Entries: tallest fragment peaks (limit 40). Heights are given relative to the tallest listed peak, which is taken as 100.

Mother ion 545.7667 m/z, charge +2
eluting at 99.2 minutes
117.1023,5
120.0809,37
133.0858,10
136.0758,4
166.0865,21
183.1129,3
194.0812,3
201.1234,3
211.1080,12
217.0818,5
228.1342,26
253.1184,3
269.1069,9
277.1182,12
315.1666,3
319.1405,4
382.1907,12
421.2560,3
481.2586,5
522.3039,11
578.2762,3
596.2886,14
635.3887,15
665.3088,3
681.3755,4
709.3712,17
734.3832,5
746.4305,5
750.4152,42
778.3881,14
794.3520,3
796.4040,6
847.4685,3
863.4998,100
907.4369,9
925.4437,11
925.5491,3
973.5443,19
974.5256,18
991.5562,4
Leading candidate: MHLVDISEF 99%
Formula: C49H75N11O15S
Calculated mass: 1089.5165 Da
Precursor error: +2.2 ppm
Intensity explained: 36%
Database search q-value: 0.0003
Protein: Rho GTPase-activating protein 29 (ARHGAP29, Q52LW3)
Location: 726-734
Precursor neutral mass: 1089.519 Da
Annotated peaks:
m/z 120.0809: Imm-F
m/z 166.0865: y1
m/z 269.1069: b2
m/z 277.1182: y2-H2O
m/z 382.1907: b3
m/z 481.2586: b4
m/z 578.2762: b5-H2O
m/z 596.2886: b5
m/z 681.3755: a6
m/z 709.3712: b6
m/z 778.3881: b7-H2O
m/z 796.4040: b7
m/z 907.4369: b8-H2O
m/z 925.4437: b8
Likely co-fragmented peptide: VQIDITRVF [z=2] - b2 228.1342, y3 421.2560, y4 522.3039, y5 635.3887, y6 750.4152, y7 863.4998, b8 925.5491, y8 991.5562

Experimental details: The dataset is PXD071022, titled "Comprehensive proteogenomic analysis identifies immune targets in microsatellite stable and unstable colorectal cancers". The biological material was derived from Homo sapiens. Conditions of this sample: material: primary tumor tissue (colon); clinical group: colorectal adenocarcinoma; extract: HLA class I peptides (W6/32 immunoprecipitation). Keep in mind that nobody digested this sample with a protease before measuring it. Acquisition instrument: Orbitrap Ascend.